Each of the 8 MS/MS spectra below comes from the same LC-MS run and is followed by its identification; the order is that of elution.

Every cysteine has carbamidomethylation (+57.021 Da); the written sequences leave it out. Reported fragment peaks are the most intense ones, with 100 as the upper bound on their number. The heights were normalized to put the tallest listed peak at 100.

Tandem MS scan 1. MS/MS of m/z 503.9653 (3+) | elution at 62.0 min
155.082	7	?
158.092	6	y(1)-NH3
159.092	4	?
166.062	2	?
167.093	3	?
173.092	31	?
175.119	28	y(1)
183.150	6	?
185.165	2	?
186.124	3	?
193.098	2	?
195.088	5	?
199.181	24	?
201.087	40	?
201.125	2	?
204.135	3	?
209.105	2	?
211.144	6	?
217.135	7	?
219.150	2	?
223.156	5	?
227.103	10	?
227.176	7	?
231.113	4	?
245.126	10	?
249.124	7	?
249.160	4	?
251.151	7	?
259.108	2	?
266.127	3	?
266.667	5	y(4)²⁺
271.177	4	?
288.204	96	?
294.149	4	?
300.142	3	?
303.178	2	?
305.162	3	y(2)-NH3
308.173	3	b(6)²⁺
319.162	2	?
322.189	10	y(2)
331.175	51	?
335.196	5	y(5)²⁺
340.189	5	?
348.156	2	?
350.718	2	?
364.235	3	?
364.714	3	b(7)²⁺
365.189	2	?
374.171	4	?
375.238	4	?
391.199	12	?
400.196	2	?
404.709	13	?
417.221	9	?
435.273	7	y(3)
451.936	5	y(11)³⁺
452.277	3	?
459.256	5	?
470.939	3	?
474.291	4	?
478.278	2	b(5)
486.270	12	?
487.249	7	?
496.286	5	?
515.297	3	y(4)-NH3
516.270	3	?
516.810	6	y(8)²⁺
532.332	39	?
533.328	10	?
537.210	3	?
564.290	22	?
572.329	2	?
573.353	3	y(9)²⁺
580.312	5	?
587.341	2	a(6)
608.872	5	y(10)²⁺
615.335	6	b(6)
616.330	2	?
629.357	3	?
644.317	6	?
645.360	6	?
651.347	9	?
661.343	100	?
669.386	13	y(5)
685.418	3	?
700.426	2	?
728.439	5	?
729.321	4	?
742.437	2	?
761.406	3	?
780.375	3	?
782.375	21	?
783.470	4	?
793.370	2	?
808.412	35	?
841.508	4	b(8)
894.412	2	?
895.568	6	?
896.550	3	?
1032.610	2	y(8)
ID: VGHALHLLHPIFR
Match probability: 0.99
Lower-ranked matches: none in contention
Mods: none | Molecular formula: C72H112N22O14 | Calculated monoisotopic mass: 1508.8728 Da | Intensity explained: 13% | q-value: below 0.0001
Probable co-eluting peptide: AEFPFNQR, charge 2, m/z 504.75; its peaks: 201.087 [b(2)]; 303.178 [y(2)]; 348.156 [b(3)]; 417.221 [y(3)]; 564.290 [y(4)]; 661.343 [y(5)]; 808.412 [y(6)]

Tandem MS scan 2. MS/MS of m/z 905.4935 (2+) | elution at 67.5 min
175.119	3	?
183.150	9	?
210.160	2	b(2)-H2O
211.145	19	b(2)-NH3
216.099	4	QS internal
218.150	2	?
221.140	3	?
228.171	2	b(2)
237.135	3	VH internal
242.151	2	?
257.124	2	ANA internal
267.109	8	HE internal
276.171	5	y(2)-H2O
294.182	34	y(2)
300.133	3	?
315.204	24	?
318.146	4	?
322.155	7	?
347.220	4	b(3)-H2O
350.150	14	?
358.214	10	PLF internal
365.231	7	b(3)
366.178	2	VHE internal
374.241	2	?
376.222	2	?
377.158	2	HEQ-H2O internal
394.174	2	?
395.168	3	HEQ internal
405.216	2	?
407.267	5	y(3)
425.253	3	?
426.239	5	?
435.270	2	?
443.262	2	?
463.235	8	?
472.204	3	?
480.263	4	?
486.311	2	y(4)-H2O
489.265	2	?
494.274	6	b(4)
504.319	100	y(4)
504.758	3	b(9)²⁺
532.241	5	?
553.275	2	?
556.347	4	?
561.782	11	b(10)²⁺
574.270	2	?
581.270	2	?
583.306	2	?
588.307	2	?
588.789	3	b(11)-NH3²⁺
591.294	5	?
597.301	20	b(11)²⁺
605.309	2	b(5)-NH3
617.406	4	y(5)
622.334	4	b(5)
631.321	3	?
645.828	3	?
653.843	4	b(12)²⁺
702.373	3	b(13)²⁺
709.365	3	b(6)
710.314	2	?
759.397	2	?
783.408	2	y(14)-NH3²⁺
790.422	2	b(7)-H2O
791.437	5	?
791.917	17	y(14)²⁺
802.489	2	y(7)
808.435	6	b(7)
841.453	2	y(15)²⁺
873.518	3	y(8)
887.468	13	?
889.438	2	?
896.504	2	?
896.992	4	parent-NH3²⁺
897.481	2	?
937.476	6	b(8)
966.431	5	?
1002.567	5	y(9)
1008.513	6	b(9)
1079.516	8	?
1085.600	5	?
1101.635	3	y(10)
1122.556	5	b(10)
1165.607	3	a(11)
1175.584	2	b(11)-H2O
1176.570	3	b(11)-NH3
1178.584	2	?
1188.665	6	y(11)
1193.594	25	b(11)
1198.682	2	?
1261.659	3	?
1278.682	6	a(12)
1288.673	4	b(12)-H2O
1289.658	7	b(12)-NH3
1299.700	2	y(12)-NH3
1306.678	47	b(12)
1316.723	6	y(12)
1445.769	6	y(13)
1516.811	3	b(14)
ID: KVHEQSVEANAIPLFK
Match probability: 0.99
Lower-ranked matches: none in contention
Mods: none | Molecular formula: C82H132N22O24 | Calculated monoisotopic mass: 1808.9785 Da | Intensity explained: 71% | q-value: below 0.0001

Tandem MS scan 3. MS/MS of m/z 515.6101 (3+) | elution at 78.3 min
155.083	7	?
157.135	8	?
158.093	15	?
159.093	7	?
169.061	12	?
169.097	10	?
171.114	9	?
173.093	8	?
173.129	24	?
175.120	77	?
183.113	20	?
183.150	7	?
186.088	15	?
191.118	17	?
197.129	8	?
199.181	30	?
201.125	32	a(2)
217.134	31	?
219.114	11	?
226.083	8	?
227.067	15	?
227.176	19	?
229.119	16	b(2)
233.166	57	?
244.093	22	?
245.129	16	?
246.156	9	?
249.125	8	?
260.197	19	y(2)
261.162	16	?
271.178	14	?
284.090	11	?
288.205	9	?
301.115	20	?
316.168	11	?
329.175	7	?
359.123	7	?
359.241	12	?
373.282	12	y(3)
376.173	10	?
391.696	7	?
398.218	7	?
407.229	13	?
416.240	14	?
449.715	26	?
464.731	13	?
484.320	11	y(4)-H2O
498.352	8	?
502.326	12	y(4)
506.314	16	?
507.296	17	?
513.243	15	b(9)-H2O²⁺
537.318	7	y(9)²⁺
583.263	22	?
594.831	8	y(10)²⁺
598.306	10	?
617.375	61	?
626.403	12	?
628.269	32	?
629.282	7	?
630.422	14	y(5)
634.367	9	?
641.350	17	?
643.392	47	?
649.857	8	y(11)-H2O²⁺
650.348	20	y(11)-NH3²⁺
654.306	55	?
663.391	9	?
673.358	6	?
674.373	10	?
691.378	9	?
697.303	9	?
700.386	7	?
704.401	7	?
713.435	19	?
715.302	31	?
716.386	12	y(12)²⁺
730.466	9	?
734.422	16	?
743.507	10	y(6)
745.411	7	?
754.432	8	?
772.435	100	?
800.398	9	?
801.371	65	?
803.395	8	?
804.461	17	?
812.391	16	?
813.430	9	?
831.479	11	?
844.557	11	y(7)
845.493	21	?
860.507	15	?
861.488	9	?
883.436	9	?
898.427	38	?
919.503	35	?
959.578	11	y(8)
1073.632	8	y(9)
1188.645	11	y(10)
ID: LDQDNDTLKELLK
Match probability: 0.90
Lower-ranked matches: none in contention
Mods: none | Molecular formula: C66H113N17O25 | Calculated monoisotopic mass: 1543.8094 Da | Intensity explained: 14% | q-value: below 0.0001

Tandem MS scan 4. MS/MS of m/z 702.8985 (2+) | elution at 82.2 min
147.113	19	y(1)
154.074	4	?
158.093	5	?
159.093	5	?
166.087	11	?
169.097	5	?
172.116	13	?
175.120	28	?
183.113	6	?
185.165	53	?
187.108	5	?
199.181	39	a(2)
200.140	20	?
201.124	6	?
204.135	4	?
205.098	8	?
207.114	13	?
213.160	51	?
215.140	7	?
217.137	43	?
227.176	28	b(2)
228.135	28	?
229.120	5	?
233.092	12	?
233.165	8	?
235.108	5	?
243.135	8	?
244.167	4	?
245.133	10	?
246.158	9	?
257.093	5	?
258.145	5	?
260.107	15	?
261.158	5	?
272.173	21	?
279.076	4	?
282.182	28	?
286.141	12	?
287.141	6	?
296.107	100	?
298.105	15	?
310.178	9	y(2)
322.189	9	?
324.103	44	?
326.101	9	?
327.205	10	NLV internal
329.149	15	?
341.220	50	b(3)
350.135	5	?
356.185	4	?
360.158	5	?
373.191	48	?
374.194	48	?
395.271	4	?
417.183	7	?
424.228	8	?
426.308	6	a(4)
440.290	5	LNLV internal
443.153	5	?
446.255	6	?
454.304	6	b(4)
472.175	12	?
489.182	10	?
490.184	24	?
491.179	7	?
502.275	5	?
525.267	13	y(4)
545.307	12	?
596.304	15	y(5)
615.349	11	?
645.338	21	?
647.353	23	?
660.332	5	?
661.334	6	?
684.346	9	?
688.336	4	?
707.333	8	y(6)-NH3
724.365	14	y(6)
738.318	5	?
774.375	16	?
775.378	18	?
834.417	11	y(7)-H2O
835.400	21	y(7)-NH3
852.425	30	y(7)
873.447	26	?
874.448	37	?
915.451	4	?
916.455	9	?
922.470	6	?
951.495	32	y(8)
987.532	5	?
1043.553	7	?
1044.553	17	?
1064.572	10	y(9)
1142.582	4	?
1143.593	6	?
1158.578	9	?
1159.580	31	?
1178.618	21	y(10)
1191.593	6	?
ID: ILNLVQQATNYK
Match probability: 0.99
Lower-ranked matches: none in contention
Mods: none | Molecular formula: C63H105N17O19 | Calculated monoisotopic mass: 1403.7773 Da | Intensity explained: 23% | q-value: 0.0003
Probable co-eluting peptide: MLDGIVNDAVEAR, charge 2, m/z 701.85; its peaks: 175.120 [y(1)]; 245.133 [b(2)]; 246.158 [y(2)]; 360.158 [b(3)]; 417.183 [b(4)]; 545.307 [y(5)]; 660.332 [y(6)]; 774.375 [y(7)]; 873.447 [y(8)]; 1043.553 [y(10)]; 1158.578 [y(11)]

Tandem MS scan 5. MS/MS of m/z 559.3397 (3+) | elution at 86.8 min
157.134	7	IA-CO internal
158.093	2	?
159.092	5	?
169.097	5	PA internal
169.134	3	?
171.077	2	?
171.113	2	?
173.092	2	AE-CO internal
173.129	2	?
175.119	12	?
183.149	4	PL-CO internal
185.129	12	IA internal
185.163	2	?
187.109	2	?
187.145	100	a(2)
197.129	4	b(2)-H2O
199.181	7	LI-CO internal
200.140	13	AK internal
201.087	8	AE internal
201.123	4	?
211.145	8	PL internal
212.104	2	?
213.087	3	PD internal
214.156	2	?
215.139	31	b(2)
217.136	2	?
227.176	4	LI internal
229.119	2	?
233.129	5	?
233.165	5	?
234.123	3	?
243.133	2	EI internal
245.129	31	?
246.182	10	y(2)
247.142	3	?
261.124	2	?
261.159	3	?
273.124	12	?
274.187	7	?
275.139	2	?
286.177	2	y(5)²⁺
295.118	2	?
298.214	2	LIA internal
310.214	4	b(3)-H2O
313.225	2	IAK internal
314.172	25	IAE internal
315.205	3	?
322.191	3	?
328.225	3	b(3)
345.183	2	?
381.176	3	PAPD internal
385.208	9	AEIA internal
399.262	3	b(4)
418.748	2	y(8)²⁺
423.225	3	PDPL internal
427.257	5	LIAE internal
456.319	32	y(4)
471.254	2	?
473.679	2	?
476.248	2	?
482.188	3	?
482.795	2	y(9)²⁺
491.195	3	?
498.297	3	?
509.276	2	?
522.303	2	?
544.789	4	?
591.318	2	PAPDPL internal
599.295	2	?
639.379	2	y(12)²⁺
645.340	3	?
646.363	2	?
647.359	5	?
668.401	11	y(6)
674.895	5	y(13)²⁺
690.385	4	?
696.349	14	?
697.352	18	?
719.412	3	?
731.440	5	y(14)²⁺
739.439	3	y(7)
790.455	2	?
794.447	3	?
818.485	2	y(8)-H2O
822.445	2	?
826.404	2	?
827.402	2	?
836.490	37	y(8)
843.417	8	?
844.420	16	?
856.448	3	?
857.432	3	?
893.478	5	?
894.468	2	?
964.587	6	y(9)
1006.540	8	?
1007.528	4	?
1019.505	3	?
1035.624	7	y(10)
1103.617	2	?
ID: TLIAEIAKPAPDPLVK
Match probability: 0.99
Lower-ranked matches: none in contention
Mods: none | Molecular formula: C78H134N18O22 | Calculated monoisotopic mass: 1674.9920 Da | Intensity explained: 60% | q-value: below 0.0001

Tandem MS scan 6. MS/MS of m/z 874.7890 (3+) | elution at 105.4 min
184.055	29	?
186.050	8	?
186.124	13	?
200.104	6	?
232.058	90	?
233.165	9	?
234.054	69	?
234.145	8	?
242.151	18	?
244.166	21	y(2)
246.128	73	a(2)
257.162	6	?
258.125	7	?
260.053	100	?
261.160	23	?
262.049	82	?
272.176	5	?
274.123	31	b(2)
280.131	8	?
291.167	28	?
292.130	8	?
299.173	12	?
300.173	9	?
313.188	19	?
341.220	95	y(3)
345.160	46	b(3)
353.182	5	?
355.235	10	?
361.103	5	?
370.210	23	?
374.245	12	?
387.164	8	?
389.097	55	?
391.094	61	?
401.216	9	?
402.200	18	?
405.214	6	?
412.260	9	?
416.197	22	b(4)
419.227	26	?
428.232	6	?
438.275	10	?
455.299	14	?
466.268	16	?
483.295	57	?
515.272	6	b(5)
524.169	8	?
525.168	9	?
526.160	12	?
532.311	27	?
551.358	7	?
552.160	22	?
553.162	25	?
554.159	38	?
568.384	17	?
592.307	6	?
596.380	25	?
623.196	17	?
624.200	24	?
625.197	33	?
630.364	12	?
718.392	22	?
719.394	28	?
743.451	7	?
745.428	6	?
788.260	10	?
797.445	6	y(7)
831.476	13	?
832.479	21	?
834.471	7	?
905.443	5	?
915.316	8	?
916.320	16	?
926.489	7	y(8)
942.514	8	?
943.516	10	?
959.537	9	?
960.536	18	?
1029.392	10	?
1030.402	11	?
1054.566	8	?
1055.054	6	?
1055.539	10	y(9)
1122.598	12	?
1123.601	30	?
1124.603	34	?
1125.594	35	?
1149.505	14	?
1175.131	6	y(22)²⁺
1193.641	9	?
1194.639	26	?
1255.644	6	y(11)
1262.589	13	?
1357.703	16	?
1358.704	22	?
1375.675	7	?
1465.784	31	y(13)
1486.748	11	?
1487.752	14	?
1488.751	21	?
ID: CLAAVAWEAGKPLSIEEIEVDPPK
Match probability: 0.90
Lower-ranked matches: none in contention
Mods: only the fixed ones | Molecular formula: C118H188N28O37S | Calculated monoisotopic mass: 2621.3411 Da | Intensity explained: 18% | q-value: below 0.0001

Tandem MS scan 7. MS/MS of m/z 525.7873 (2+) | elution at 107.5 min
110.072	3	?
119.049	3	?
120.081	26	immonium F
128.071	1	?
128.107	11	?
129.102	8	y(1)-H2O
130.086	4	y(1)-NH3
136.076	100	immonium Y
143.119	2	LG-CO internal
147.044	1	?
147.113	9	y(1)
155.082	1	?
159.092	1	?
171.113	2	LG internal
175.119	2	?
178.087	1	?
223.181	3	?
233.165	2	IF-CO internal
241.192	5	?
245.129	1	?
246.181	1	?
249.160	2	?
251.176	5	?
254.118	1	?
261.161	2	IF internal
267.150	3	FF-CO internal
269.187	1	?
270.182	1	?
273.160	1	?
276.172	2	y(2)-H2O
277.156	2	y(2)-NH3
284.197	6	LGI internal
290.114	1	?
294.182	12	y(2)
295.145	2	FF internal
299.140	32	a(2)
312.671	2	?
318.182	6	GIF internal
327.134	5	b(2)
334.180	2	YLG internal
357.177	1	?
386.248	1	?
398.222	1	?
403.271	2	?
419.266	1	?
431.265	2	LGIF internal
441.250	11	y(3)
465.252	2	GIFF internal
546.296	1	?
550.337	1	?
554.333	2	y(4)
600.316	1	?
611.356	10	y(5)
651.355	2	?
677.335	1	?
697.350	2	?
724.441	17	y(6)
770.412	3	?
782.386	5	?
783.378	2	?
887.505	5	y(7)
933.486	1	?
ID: YYLGIFFK
Match probability: 0.99
Lower-ranked matches: none in contention
Mods: none | Molecular formula: C56H75N9O11 | Calculated monoisotopic mass: 1049.5586 Da | Intensity explained: 78% | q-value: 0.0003

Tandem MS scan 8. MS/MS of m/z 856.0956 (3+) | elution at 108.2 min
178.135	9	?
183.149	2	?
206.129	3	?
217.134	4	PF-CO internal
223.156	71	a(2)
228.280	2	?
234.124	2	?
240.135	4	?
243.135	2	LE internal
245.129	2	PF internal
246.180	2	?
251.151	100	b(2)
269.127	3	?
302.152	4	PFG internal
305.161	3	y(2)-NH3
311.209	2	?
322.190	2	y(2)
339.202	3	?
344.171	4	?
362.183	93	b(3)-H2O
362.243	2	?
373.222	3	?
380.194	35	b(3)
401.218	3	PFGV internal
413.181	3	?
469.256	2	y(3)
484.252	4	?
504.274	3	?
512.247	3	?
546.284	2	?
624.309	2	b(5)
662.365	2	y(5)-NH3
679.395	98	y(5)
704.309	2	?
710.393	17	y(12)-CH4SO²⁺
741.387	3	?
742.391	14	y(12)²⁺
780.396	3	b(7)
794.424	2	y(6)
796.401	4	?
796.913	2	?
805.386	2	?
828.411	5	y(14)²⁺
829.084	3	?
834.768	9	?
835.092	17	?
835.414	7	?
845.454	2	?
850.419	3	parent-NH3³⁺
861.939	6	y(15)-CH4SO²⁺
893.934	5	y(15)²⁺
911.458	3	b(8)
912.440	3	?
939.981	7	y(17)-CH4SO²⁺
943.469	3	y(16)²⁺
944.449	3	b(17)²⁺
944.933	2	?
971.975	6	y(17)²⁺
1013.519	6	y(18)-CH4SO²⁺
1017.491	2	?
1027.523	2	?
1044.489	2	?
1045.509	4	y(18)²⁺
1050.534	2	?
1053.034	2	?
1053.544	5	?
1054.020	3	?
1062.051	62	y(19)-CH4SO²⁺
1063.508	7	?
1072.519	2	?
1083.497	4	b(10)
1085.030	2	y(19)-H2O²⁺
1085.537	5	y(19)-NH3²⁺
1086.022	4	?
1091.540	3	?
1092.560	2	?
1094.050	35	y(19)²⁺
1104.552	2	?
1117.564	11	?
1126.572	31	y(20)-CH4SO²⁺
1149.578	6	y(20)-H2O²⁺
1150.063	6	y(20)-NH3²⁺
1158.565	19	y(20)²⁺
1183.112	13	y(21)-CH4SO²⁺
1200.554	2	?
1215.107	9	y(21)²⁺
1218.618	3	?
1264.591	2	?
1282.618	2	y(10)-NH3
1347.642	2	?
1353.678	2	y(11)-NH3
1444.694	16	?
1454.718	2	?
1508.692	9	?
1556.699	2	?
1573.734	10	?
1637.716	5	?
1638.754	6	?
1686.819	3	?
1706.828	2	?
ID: HLEPFGVMGDLATTM[Oxidation]RDPLFFR
Match probability: 0.99
Lower-ranked matches: none in contention
Mods: oxidation on M15 | Molecular formula: C116H176N30O32S2 | Calculated monoisotopic mass: 2565.2508 Da | Intensity explained: 76% | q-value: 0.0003

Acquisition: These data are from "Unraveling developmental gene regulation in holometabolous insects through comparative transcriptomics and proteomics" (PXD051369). Species of origin: Bombyx mori. Recorded for this sample: material: whole animal; time: pupa, day 3 post-pupation; stage: pupa. Proteins were subjected to digestion with trypsin. Note that the data were acquired on Orbitrap Exploris 480 with HCD fragmentation.